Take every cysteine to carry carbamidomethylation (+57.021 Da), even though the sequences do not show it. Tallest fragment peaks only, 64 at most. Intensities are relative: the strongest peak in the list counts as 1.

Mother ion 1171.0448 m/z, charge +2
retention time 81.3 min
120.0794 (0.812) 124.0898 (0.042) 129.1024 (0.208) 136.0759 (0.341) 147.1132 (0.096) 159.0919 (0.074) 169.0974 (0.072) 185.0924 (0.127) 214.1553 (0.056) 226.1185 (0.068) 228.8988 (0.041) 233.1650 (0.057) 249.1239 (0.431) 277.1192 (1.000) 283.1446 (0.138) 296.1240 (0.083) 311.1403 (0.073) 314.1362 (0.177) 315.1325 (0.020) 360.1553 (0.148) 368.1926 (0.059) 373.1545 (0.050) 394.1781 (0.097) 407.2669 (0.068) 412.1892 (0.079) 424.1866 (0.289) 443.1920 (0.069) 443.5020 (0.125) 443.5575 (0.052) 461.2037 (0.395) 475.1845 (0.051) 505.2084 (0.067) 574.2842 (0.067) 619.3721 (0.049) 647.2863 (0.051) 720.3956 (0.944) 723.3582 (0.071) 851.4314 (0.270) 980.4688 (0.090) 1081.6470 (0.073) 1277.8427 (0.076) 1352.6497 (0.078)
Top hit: FEFYTTTVDWAEMPSEFIK
Reliability: 90%
Other contenders: nothing close
Modifications: none; Formula: C111H153N21O33S; Mass error: +3.8 ppm; Explained intensity: 80%; Order taken from the database: F1-E2, Y4-E12, P14-E16, F17-I18
Peak annotations:
147.1132 y1
407.2669 y3
720.3956 y6
851.4314 y7
277.1192 b2
424.1866 b3
129.1024 y1-18
249.1239 a2
185.0924 int(PS)
283.1446 int(FY-28)
296.1240 int(PSE-18)
311.1403 int(FY)
314.1362 int(PSE)
373.1545 int(DWA)
394.1781 int(FYT-18)
412.1892 int(FYT)
461.2037 int(PSEF)
120.0794 immonium F
136.0759 immonium Y
159.0919 immonium W

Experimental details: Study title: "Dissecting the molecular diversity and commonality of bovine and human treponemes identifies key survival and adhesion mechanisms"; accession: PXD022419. Conditions of this sample: material: cell pellet. enzyme=trypsin. Instrument | Q Exactive.